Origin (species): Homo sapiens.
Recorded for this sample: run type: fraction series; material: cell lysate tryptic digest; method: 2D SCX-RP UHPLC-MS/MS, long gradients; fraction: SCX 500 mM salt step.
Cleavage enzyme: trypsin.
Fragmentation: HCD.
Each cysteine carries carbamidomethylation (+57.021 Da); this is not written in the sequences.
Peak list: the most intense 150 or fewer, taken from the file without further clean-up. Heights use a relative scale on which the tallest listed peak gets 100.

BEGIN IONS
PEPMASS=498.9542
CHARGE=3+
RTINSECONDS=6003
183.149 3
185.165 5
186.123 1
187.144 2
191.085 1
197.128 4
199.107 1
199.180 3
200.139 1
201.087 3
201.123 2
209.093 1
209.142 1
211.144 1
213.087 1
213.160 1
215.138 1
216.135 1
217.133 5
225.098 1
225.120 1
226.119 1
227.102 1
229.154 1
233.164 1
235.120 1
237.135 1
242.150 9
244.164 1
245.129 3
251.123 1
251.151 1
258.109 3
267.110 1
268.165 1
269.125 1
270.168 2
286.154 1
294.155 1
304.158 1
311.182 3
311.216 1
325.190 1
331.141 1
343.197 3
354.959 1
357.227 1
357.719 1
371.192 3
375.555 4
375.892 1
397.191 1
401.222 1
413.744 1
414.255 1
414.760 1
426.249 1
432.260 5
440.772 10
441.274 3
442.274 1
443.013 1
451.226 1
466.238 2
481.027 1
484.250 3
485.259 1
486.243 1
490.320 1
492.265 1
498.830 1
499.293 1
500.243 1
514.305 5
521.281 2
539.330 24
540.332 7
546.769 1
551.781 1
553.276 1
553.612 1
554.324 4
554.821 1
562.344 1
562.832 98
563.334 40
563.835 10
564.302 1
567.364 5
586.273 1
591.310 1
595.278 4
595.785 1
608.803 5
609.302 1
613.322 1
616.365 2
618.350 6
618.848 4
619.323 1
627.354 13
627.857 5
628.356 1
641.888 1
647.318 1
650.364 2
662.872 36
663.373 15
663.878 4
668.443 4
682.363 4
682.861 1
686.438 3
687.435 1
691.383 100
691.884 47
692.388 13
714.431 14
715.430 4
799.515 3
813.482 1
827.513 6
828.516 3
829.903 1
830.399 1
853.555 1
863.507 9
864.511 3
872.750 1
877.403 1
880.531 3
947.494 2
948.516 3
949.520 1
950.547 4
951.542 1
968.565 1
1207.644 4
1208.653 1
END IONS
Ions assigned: y2 +Q(deam)R at 304.158, y7 at 880.531, y7^2+ at 440.772, y9^2+ +PF at 562.832, y10^2+ +E at 627.354, y11^2+ +A at 662.872, y12^2+ +G at 691.383, b3 +LGA at 242.150, b4 +E at 371.192, y7-NH3 at 863.507, y7-NH3^2+ at 432.260, y9-NH3^2+ at 554.324, y10-H2O^2+ at 618.350, a4 at 343.197, internal PL-CO at 183.149, internal EP-CO at 199.107, internal AE at 201.087, internal EP-H2O at 209.093, internal PL at 211.144, internal PF-CO at 217.133, internal EP at 227.102, internal PF at 245.129, internal GAE at 258.109, y7^2+ iso1 at 441.274, y9-NH3^2+ iso1 at 554.821, y9^2+ iso1 at 563.334, y9^2+ iso2 at 563.835, y10-H2O^2+ iso1 at 618.848, y10^2+ iso1 at 627.857, y10^2+ iso2 at 628.356, y11^2+ iso1 at 663.373, y11^2+ iso2 at 663.878, y12^2+ iso1 at 691.884, y12^2+ iso2 at 692.388, y7-NH3 iso1 at 864.511
Shortlist:
* LGAEPFPLRLPQ(deam)R (confident, 99%)
Modified residues: deamidation on Q12; Calculated monoisotopic mass: 1493.8354 Da; Observed mass: 1493.841 Da; Order taken from the database: P5-F6, P7-P11, Q12-R13